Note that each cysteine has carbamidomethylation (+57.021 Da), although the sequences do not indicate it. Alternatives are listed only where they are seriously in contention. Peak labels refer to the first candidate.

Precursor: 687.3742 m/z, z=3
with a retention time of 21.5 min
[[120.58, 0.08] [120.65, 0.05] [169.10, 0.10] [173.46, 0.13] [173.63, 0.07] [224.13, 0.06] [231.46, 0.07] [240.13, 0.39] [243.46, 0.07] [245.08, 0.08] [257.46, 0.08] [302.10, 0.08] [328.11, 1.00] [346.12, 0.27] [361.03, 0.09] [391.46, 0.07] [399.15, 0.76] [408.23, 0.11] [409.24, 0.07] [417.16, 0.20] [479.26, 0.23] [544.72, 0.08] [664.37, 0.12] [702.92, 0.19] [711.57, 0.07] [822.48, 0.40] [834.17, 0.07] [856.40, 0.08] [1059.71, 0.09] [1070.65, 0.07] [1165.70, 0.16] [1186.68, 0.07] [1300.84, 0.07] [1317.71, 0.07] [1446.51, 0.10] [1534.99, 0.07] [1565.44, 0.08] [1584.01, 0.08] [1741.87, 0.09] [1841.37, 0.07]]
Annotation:
1165.70 → y11
702.92 → y14²⁺
822.48 → y17²⁺
245.08 → b2
346.12 → b3
417.16 → b4
328.11 → b3-H2O
399.15 → b4-H2O
169.10 → int. AP
240.13 → int. APA
479.26 → int. PAAPAA
Peptide: [Formyl]-SETAPAAPAAPAPAEKTPVKK
Conf.: long shot
Competing matches: S[Formyl]ETAPAAPAAPAPAEKTPVKK (long shot)
Same sequence; the site is what is uncertain.
Neutral mass: 2059.101 Da

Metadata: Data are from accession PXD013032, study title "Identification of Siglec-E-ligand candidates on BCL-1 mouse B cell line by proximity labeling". Species of origin: Mus musculus. Cleaved with trypsin. The spectra come from Orbitrap Fusion, and fragmentation was by HCD.